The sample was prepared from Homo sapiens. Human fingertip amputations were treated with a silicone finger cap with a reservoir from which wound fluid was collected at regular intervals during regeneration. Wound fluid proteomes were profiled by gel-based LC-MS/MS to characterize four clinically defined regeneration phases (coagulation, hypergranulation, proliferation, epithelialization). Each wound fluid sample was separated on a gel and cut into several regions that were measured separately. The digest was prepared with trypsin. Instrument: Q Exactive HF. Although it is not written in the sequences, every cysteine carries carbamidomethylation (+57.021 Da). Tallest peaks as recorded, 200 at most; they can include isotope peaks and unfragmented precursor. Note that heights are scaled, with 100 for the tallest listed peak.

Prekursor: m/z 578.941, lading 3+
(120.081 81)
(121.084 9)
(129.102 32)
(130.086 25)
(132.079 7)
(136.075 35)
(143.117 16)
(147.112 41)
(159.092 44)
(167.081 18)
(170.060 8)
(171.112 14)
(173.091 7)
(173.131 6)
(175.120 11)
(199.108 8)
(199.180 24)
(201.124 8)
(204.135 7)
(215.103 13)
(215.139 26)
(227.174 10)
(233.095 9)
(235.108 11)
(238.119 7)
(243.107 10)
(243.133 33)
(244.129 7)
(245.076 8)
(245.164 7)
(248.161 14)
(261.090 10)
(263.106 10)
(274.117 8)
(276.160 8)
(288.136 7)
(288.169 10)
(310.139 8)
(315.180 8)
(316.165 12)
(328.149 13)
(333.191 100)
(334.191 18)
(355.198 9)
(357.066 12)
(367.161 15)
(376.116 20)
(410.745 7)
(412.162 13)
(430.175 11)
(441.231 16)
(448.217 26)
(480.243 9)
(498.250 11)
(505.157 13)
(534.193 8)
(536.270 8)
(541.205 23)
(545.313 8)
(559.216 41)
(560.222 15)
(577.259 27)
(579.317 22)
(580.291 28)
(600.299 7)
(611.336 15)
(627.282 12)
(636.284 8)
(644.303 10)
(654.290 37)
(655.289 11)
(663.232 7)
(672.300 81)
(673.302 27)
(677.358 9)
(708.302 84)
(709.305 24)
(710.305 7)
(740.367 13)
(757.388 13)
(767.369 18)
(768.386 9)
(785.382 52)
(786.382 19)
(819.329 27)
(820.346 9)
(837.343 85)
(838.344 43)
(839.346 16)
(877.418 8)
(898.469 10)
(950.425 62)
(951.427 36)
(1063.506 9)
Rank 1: [Carbamyl]-MGPTELLIEMEDWK - 0.65
Fragment annotation:
129.10,y1-18
130.09,y1-17
147.11,y1
159.09,Imm-W
171.11,PT-28 internal
199.11,PT internal
199.18,LL-28 internal
215.14,EL-28 internal
227.17,LL internal
233.10,EM-28 internal
243.13,EL internal
245.08,ED internal
261.09,EM internal
310.14,PTE-18 internal
315.18,y2-18
316.17,y2-17
328.15,PTE internal
333.19,y2
334.19,y2 isotope
376.12,MED internal
412.16,b4-18
430.18,b4
441.23,PTEL internal
448.22,y3
505.16,EMED internal
541.21,b5-18
559.22,b5
560.22,b5 isotope
577.26,y4
644.30,a6
654.29,b6-18
655.29,b6-18 isotope
672.30,b6
673.30,b6 isotope
708.30,y5
709.31,y5 isotope
710.31,y5 2nd isotope
757.39,a7
767.37,b7-18
785.38,b7
786.38,b7 isotope
819.33,y6-18
837.34,y6
838.34,y6 isotope
839.35,y6 2nd isotope
898.47,b8
950.43,y7
951.43,y7 isotope
1063.51,y8